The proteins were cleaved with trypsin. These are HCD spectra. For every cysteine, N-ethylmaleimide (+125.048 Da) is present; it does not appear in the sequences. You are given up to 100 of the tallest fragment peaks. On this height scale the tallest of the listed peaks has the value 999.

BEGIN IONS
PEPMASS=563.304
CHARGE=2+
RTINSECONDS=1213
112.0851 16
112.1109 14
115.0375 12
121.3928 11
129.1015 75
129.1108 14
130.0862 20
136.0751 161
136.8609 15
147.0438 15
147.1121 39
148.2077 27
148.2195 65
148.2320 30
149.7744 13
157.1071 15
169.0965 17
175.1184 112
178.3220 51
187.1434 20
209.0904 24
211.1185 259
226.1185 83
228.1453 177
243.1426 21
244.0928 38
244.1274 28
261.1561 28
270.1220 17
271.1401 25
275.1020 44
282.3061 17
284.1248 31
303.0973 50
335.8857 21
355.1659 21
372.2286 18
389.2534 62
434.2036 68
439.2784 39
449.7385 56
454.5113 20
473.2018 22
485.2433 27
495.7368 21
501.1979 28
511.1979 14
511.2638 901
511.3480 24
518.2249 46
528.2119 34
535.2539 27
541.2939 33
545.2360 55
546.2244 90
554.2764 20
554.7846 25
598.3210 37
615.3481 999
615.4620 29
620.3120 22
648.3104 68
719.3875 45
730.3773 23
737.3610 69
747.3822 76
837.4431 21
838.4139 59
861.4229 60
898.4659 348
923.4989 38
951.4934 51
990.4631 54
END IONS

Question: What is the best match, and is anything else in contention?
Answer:
1. ARPADPETIR | firm, 99%

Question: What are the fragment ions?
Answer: 169.0965 = int(PA), 175.1184 = y1, 211.1185 = b2-NH3, 228.1453 = b2, 284.1248 = int(PAD), 372.2286 = y3-NH3, 389.2534 = y3, 449.7385 = y8(2+), 511.2638 = b5, 598.3210 = y5-NH3, 615.3481 = y5, 730.3773 = y6, 737.3610 = b7, 838.4139 = b8, 898.4659 = y8, 923.4989 = a9, 951.4934 = b9

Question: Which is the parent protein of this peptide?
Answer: MICOS complex subunit (RHTO0S_19e00496g, A0A061BNJ2, Rhodotorula toruloides), residues 38 to 47 (shared; other genes: 1).